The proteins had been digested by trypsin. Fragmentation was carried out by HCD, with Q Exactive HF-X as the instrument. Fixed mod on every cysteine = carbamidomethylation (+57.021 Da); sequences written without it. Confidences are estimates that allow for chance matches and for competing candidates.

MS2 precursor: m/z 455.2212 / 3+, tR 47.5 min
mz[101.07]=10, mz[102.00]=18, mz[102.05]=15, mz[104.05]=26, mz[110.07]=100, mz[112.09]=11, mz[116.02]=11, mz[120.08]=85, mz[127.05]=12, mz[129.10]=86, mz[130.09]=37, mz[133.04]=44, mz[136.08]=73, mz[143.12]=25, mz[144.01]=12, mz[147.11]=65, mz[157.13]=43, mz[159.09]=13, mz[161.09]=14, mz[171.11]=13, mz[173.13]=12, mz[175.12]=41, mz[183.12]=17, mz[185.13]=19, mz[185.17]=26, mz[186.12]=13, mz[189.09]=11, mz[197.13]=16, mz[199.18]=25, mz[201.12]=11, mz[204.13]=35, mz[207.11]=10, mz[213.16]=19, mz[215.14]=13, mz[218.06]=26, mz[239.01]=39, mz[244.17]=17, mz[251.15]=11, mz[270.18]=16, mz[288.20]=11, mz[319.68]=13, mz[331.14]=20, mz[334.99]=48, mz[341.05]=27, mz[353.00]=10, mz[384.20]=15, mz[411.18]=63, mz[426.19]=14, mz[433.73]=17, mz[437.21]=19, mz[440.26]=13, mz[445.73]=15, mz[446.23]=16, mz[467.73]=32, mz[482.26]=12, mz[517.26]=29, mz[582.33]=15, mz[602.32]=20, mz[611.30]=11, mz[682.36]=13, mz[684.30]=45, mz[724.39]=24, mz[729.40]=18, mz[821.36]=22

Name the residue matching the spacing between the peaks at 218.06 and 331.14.
Subtraction gives 113.08, which matches the residue mass of leucine or isoleucine (L/I) (113.08).

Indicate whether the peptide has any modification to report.
No, there is none to report.

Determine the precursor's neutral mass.
1362.642 Da, which is the difference m/z − 1.00728 multiplied by 3.

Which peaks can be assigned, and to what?
  102.05 immonium E
  104.05 immonium M
  110.07 immonium H
  129.10 y1-H2O
  130.09 y1-NH3
  133.04 a1
  136.08 immonium Y
  147.11 y1
  186.12 y2-H2O
  204.13 y2
  218.06 b2
  270.18 int(GIV)
  331.14 b3
  411.18 y7 2+
  437.21 int(LHGE)
  467.73 y8 2+
  517.26 y9 2+
  602.32 y11 2+
  684.30 y6
  821.36 y7

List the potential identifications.
CGIVLHGEYMGK (very strong)

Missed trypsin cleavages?
There are none.